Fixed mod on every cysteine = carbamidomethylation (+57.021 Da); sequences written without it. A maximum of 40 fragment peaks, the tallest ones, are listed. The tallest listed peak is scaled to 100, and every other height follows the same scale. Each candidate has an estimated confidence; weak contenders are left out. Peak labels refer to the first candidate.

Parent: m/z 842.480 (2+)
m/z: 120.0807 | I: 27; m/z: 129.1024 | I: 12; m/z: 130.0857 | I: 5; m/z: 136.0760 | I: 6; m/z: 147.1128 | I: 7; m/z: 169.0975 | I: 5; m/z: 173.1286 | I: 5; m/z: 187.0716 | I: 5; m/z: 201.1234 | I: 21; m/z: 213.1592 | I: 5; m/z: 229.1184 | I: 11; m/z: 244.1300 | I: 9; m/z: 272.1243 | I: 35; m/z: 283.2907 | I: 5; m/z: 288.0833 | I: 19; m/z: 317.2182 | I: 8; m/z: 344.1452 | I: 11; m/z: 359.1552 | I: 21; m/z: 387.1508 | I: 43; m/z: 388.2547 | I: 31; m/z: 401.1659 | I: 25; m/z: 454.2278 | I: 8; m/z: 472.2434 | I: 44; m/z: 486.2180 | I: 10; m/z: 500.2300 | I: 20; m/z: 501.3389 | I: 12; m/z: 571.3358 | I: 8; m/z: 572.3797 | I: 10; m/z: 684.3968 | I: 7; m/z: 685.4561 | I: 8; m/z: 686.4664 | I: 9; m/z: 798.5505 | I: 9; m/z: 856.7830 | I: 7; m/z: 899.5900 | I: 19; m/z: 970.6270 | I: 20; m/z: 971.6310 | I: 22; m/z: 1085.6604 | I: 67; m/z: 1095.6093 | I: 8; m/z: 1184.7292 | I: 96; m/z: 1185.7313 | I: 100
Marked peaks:
129.10,y1-H2O
130.09,y1-NH3
147.11,y1
187.07,internal DA
201.12,a2
229.12,b2
272.12,internal DGV
288.08,internal DDG
317.22,y3
344.15,b3
387.15,internal DDGV
388.25,y4
401.17,b4
472.24,a5
500.23,b5
501.34,y5
572.38,y6
685.46,y7
798.55,y8
899.59,y9
970.63,y10
971.63,y10 isotope
1085.66,y11
1184.73,y12
1185.73,y12 isotope
Sequence: LDDGVVDATLLAIAGLK - 99%
Mods: none
Formula: C75H130N18O25
Calculated mass: 1682.9455 Da
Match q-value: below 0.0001
Residues the ladder does not order: L1-D2, G15-L16

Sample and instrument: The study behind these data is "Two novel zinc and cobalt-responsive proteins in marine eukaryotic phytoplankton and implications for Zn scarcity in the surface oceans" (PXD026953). The protease here was trypsin. Instrument | Q Exactive.